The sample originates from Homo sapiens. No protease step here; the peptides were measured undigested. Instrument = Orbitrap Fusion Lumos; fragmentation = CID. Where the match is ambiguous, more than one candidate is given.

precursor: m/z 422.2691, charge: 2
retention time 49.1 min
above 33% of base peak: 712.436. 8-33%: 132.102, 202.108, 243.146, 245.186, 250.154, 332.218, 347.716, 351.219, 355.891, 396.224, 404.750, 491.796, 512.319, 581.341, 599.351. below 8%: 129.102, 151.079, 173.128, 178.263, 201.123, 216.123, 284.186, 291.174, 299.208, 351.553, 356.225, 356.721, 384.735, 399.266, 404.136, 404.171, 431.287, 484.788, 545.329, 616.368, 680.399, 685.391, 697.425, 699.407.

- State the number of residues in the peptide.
  Residue count: 8.

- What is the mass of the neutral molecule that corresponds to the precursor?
  Applying (m/z − 1.00728) × 2 yields 842.524 Da.

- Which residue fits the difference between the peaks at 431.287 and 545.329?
  The gap comes to 114.042. The residue that fits is asparagine (N), residue mass 114.043.

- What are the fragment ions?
  712.436	b(7)
512.319	b(5)
347.716	b(7)-H2O 2+
599.351	b(6)
332.218	y(3)
396.224	b(4)-NH3
245.186	y(2)
132.102	y(1)
581.341	b(6)-H2O
431.287	y(4)
201.123	int. SL
299.208	b(3)
545.329	y(5)
356.721	b(7) 2+
173.128	int. SL-CO
697.425	y(7)-H2O
291.174	b(6)-H2O 2+
616.368	y(6)

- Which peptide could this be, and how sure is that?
  #1 KVANVSLL 99%

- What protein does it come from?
  Small ribosomal subunit protein uS12 (RPS23, P62266), residues 124 to 131.

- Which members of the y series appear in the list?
  y1, y2, y3, y4, y5 and y6.

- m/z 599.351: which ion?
  At m/z 599.351 the ion is b(6), which denotes the first 6 residues (KVANVS), charge 1+.